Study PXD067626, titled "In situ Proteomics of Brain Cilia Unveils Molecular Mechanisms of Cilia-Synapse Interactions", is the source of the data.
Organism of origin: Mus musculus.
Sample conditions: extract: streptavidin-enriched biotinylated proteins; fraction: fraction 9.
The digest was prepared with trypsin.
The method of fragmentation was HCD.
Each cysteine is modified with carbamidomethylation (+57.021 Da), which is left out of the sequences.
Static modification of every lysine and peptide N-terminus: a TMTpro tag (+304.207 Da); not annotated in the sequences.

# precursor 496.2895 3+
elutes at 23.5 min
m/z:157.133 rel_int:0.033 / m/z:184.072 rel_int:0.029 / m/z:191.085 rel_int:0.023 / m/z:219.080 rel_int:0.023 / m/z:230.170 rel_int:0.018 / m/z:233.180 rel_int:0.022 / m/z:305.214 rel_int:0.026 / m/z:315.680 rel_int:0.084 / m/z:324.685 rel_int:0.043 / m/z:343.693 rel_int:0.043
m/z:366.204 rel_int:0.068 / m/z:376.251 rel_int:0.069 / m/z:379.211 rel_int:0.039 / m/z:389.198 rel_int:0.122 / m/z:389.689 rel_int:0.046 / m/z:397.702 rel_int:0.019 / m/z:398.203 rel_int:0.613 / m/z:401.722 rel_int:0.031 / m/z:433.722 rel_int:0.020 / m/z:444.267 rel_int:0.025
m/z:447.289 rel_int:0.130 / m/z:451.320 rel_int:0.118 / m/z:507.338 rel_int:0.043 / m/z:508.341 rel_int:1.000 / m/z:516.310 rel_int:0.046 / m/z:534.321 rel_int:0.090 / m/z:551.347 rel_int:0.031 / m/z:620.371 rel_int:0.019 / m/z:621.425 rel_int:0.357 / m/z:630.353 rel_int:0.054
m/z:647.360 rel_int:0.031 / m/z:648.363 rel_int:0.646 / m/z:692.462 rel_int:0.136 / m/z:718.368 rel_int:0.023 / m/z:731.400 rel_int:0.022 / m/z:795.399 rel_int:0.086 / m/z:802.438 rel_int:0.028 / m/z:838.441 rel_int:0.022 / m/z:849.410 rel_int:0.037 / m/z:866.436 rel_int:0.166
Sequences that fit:
1) AASNM[Oxidation]ALGK - 99%
Theoretical neutral mass: 1485.8470 Da
Mass error: -0.3 ppm
Explained intensity: 69%
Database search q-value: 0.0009
Protein: Serine/threonine-protein phosphatase 5 (Ppp5c, Q60676)
Taxon: Mus musculus
Identified fragments: 191.085 internal-M[Oxidation]A-CO, 219.080 internal-M[Oxidation]A, 305.214 whole tag, 376.251 b1, 447.289 b2, 451.320 y1, 508.341 y2, 516.310 b3-H2O, 534.321 b3, 620.371 a4, 621.425 y3, 630.353 b4-H2O, 648.363 b4, 692.462 y4, 731.400 b5-CH4SO, 795.399 b5, 802.438 b6-CH4SO, 838.441 a6, 849.410 b6-NH3, 866.436 b6